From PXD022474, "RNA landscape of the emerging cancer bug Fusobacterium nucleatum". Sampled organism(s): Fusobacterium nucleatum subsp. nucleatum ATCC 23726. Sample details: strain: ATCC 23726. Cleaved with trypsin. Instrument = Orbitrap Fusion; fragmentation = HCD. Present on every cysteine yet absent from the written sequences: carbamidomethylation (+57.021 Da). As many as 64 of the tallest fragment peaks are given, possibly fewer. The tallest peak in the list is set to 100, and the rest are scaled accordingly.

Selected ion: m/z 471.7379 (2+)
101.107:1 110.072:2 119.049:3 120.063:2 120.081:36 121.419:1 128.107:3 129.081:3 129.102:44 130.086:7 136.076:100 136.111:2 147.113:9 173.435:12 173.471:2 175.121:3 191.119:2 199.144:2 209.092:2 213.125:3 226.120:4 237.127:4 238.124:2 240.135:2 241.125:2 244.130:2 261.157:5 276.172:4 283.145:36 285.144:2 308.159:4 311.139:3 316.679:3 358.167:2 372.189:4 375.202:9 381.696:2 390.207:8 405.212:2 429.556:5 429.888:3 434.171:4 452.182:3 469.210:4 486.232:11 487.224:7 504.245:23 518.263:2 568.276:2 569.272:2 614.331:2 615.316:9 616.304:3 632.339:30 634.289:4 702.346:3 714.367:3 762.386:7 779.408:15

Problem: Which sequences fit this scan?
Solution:
  YFKENNK 99%

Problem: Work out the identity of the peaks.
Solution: 147.113 = y1, 261.157 = y2, 375.202 = y3, 504.245 = y4, 632.339 = y5, 779.408 = y6, 390.207 = y6++, 311.139 = b2, 568.276 = b4, 129.102 = y1-H2O, 130.086 = y1-NH3, 244.130 = y2-NH3, 358.167 = y3-NH3, 486.232 = y4-H2O, 487.224 = y4-NH3, 614.331 = y5-H2O, 615.316 = y5-NH3, 308.159 = y5-NH3++, 762.386 = y6-NH3, 381.696 = y6-NH3++, 283.145 = a2, 276.172 = int. FK, 372.189 = int. KEN, 405.212 = int. FKE, 101.107 = imm(K), 120.081 = imm(F), 136.076 = imm(Y)

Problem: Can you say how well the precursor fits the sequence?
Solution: Compared with the calculated m/z (471.7376), the error amounts to +0.6 ppm.